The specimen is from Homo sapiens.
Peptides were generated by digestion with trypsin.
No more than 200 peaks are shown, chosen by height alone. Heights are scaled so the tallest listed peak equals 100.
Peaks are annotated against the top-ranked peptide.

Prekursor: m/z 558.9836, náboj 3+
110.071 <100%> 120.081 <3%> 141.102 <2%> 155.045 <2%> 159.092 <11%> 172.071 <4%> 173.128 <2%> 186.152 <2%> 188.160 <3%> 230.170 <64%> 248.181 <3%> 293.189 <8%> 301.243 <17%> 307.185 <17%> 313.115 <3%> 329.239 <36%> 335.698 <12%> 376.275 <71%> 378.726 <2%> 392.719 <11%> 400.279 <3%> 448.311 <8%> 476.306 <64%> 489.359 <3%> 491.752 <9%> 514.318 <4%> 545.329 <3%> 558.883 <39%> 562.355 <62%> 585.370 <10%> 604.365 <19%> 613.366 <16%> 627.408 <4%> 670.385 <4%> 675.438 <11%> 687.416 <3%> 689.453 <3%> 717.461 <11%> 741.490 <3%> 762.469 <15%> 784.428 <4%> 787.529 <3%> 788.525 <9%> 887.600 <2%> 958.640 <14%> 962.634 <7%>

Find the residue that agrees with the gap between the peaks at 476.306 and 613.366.
The interval measures 137.060 and matches histidine (H), residue mass 137.059.

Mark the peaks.
110.071 (immonium H), 120.081 (immonium F), 159.092 (immonium W), 172.071 (internal GN), 230.170 (intact tag), 301.243 (a1), 307.185 (b3^2+), 329.239 (b1), 335.698 (b4^2+), 376.275 (y1), 392.719 (b5^2+), 448.311 (a2), 476.306 (b2), 491.752 (b7-H2O^2+), 545.329 (y2-NH3), 562.355 (y2), 585.370 (a3), 613.366 (b3), 670.385 (b4), 675.438 (y3), 762.469 (y4), 784.428 (b5)

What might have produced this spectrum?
{"(+229.16)-VFHGNESLWK(+229.16)": 0.99}

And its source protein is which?
Dehydrogenase/reductase SDR family member 2, mitochondrial (DHRS2, Q13268), residues 225 to 234.

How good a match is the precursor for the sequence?
Theoretical m/z 558.9838; mass error -0.3 ppm.